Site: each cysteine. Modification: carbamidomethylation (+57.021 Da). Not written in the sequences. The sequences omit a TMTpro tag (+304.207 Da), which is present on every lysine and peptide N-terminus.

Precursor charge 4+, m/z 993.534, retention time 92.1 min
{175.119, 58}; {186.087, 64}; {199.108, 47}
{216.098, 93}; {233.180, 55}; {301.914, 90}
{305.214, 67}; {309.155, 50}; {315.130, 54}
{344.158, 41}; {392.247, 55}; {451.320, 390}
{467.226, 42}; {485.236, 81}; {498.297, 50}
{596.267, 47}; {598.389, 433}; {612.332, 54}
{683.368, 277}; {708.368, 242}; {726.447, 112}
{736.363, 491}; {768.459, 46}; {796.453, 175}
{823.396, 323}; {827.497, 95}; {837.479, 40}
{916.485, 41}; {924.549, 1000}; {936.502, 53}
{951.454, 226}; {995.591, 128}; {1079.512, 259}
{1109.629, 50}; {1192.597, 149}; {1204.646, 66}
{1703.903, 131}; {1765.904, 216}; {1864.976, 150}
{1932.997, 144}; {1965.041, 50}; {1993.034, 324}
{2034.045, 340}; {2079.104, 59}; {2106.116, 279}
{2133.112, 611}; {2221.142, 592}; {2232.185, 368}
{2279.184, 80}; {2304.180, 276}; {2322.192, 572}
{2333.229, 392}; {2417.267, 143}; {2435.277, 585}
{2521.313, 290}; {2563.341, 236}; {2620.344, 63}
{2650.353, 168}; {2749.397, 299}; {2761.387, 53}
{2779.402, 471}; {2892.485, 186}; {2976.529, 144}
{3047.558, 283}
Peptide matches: {"SGYAIQADEEQLRVQLDTIQGELNAPTQFK": "firm"}
Chemical formula: C162[13C]14H282N42[15N]4O57
Monoisotopic mass: 3970.0933 Da
Intensity explained: 56%
Observed mass: 3970.107 Da
Stretches of unproven order: G2-Y3, Q6-R13
Fragment annotation:
{175.119, 58} ?; {186.087, 64} int QG; {199.108, 47} int PT
{216.098, 93} ?; {233.180, 55} ?; {301.914, 90} ?
{305.214, 67} cleaved tag; {309.155, 50} ?; {315.130, 54} int QAD
{344.158, 41} ?; {392.247, 55} b1; {451.320, 390} y1
{467.226, 42} ?; {485.236, 81} ?; {498.297, 50} y6^2
{596.267, 47} ?; {598.389, 433} y2; {612.332, 54} b3
{683.368, 277} b4; {708.368, 242} ?; {726.447, 112} y3
{736.363, 491} ?; {768.459, 46} a5; {796.453, 175} b5
{823.396, 323} ?; {827.497, 95} y4; {837.479, 40} ?
{916.485, 41} ?; {924.549, 1000} y5; {936.502, 53} ?
{951.454, 226} ?; {995.591, 128} y6; {1079.512, 259} ?
{1109.629, 50} y7; {1192.597, 149} ?; {1204.646, 66} ?
{1703.903, 131} ?; {1765.904, 216} b13; {1864.976, 150} b14
{1932.997, 144} ?; {1965.041, 50} a15; {1993.034, 324} b15
{2034.045, 340} ?; {2079.104, 59} ?; {2106.116, 279} b16
{2133.112, 611} ?; {2221.142, 592} b17; {2232.185, 368} ?
{2279.184, 80} ?; {2304.180, 276} b18-H2O; {2322.192, 572} b18
{2333.229, 392} ?; {2417.267, 143} b19-H2O; {2435.277, 585} b19
{2521.313, 290} ?; {2563.341, 236} b20; {2620.344, 63} b21
{2650.353, 168} ?; {2749.397, 299} b22; {2761.387, 53} ?
{2779.402, 471} ?; {2892.485, 186} ?; {2976.529, 144} b24
{3047.558, 283} b25

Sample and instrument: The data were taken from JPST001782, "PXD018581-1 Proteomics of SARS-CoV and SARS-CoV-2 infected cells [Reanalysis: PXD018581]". Recorded for this sample: organism: Homo sapiens; strain: H1299; material: cells. The protease here was trypsin. Acquisition instrument: Q Exactive HF-X.